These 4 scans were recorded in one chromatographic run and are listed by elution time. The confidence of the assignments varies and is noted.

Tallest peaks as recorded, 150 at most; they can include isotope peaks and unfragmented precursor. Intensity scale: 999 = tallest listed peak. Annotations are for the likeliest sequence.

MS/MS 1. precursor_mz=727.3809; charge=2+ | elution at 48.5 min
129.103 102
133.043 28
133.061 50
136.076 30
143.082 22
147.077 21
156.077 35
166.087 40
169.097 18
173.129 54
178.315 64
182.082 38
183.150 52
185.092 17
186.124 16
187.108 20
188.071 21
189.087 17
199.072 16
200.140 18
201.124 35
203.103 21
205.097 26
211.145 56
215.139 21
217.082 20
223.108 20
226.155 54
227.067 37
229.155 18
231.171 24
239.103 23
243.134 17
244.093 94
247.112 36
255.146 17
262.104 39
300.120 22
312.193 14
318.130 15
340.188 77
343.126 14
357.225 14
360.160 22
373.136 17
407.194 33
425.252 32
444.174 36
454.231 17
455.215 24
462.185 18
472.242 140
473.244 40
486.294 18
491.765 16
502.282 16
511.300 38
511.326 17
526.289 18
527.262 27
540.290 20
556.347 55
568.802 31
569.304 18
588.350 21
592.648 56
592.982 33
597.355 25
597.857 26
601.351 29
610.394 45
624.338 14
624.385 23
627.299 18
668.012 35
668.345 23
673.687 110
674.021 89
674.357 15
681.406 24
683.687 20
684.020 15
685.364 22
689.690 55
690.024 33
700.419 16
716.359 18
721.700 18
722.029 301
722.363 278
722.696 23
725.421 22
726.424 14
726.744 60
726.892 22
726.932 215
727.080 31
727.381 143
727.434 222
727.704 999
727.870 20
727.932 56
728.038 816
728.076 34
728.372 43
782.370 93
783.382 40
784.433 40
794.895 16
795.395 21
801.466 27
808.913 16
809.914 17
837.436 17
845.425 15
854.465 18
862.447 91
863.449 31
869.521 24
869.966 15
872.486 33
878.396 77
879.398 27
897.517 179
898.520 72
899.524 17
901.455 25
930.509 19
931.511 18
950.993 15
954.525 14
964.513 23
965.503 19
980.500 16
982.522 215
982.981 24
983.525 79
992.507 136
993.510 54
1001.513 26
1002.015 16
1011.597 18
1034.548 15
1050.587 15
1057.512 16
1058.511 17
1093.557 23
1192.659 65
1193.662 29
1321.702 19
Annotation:
- y1, 133.06
- y2, 262.10
- y4, 472.24
- b2, 200.14
- b5, 511.33
- b6, 610.39
- b7, 725.42
- b8, 854.47
- b9, 982.52
- b9^2+, 491.77
- b10^2+, 540.29
- b11, 1192.66
- b12, 1321.70
- y2-H2O, 244.09
- y4-H2O, 454.23
- y4-NH3, 455.22
- b8-NH3, 837.44
- b9-H2O, 964.51
- b9-NH3, 965.50
- a9, 954.53
- precursor^2+, 727.38
- y4 isotope, 473.24
- b7 isotope, 726.42
- b9 isotope, 983.53
- b11 isotope, 1193.66
Call: KAPTLVDEQPLEN (confidence 99%)
Species: Homo sapiens
Specificity: one end was not made by the enzyme
Order not shown by the fragments: K1-A2, P3-L5

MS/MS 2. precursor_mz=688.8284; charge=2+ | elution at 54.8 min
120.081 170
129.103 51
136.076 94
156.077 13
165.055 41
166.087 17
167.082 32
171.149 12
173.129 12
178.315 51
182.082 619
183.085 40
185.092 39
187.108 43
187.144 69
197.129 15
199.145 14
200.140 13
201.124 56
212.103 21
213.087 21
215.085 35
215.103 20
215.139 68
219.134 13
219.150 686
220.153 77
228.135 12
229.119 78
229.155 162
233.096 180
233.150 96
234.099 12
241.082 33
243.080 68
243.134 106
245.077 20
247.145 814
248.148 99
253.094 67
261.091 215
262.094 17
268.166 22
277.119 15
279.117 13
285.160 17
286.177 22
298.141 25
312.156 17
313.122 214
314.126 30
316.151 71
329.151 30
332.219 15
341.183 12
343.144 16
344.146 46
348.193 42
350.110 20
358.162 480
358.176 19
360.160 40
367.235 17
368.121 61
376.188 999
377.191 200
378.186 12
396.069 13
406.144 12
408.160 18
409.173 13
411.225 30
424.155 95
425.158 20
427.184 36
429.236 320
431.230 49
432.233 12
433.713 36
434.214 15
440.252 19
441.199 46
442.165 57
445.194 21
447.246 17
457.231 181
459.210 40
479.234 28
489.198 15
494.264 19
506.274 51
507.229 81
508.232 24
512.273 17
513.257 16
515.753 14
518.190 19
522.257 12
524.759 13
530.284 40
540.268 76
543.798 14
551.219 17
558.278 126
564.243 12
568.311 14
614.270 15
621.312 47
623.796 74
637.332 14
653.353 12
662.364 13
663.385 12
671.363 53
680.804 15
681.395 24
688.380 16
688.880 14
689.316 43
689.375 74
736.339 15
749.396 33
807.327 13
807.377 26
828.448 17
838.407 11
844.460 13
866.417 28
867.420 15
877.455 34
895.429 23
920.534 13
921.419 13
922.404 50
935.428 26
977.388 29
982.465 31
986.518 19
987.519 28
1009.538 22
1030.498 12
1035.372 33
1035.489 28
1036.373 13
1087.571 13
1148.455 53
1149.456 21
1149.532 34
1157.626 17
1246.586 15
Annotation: -
Call: not identified

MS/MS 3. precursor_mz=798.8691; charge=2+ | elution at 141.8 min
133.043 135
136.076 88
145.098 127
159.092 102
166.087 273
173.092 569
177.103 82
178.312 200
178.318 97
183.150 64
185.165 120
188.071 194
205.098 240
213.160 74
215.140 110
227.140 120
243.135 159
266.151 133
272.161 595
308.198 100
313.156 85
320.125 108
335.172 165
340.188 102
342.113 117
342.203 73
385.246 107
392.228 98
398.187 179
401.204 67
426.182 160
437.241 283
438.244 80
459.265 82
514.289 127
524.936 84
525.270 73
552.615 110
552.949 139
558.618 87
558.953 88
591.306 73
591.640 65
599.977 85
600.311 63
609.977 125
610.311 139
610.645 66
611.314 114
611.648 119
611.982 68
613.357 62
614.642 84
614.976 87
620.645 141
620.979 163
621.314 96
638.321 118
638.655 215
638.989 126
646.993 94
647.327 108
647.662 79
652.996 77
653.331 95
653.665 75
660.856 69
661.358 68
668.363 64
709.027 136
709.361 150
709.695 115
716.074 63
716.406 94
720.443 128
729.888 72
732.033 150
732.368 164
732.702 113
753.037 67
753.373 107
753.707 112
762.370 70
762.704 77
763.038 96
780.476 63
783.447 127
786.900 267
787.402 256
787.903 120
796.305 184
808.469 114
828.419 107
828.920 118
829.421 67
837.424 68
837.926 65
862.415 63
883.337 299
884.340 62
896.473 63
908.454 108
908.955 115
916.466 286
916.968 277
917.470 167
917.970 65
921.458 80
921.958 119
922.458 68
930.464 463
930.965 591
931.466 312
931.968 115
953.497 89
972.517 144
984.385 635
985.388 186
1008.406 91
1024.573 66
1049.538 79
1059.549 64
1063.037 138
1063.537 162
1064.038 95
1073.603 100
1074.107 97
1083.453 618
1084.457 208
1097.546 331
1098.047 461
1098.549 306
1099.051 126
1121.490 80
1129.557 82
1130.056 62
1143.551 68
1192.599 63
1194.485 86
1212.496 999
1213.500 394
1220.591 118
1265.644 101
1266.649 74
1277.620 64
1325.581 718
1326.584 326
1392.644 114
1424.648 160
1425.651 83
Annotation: -
Call: none found

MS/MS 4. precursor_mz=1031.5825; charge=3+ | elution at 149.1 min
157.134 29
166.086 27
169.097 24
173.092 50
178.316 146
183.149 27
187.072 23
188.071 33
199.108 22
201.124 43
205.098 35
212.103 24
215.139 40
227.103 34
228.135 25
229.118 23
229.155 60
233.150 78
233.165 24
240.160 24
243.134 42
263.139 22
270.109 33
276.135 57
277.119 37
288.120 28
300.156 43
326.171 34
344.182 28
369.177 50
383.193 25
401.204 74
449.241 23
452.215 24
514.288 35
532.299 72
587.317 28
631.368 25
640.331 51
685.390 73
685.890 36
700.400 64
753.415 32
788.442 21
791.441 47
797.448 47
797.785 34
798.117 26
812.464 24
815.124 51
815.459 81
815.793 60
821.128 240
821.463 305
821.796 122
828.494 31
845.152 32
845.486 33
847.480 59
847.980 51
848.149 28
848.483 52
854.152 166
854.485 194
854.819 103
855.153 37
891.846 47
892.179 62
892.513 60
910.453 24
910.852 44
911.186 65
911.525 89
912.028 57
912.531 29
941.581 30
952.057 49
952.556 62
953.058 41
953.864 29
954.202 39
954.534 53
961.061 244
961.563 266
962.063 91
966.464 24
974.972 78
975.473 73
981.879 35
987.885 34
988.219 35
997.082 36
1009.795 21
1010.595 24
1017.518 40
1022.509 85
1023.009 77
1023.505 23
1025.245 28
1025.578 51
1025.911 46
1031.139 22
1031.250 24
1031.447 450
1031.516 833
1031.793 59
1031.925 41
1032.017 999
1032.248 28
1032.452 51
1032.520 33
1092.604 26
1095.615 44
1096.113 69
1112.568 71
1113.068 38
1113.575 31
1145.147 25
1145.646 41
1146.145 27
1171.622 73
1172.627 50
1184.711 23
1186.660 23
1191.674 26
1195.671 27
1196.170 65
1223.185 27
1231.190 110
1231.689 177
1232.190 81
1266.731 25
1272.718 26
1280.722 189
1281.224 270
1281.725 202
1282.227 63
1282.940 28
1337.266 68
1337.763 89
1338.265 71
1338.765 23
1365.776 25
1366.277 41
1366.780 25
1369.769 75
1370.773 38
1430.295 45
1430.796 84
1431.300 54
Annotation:
- y2, 233.15
- y5, 532.30
- y6, 631.37
- y12, 1171.62
- b5, 587.32
- b6, 700.40
- b7, 828.49
- b8, 941.58
- b12, 1369.77
- b12^2+, 685.39
- b15^2+, 847.48
- b17^2+, 961.06
- b20^2+, 1095.62
- b21^2+, 1145.15
- b22^2+, 1195.67
- b23^2+, 1231.19
- b24^2+, 1280.72
- b25^2+, 1337.27
- b26^2+, 1365.78
- b27^2+, 1430.30
- y2-H2O, 215.14
- y3-H2O, 344.18
- y4-H2O, 401.20
- y5-H2O, 514.29
- b17-H2O^2+, 952.06
- b22-H2O^2+, 1186.66
- precursor-H2O^3+, 1025.25
- precursor^3+, 1031.25
- internal-PGN[Deamidated], 270.11
- internal-GET, 288.12
- internal-IEG, 300.16
- internal-VPGN[Deamidated], 369.18
- b12^2+ isotope, 685.89
- b15^2+ isotope, 847.98
- b15^2+ 2nd isotope, 848.48
- b17-H2O^2+ isotope, 952.56
- b17-H2O^2+ 2nd isotope, 953.06
- b17^2+ isotope, 961.56
- b17^2+ 2nd isotope, 962.06
- precursor-H2O^3+ isotope, 1025.58
- precursor-H2O^3+ 2nd isotope, 1025.91
- b20^2+ isotope, 1096.11
- b21^2+ isotope, 1145.65
- b21^2+ 2nd isotope, 1146.15
- y12 isotope, 1172.63
- b22^2+ isotope, 1196.17
- b23^2+ isotope, 1231.69
- b23^2+ 2nd isotope, 1232.19
- b24^2+ isotope, 1281.22
- b24^2+ 2nd isotope, 1281.73
- b24^2+ 3rd isotope, 1282.23
- b25^2+ isotope, 1337.76
- b25^2+ 2nd isotope, 1338.27
- b25^2+ 3rd isotope, 1338.77
- b26^2+ isotope, 1366.28
- b26^2+ 2nd isotope, 1366.78
- b12 isotope, 1370.77
- b27^2+ isotope, 1430.80
- b27^2+ 2nd isotope, 1431.30
Call: RTTVEIKIIEGEPNLKVPGN[Deamidated]VTAVLGETL isolated at M+1 (confidence 90%)
Species: Homo sapiens
Order not shown by the fragments: R1-E5, I9-E12, P13-L15, K16-V17, P18-N20, T28-L29

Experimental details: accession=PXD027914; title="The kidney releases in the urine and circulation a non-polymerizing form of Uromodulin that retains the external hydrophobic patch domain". Source organism: Homo sapiens. Experimental condition: method: Orbitrap Fusion Lumos, chymotrypsin digest, EThcD. The sample was digested using chymotrypsin. Spectra were acquired by HCD fragmentation.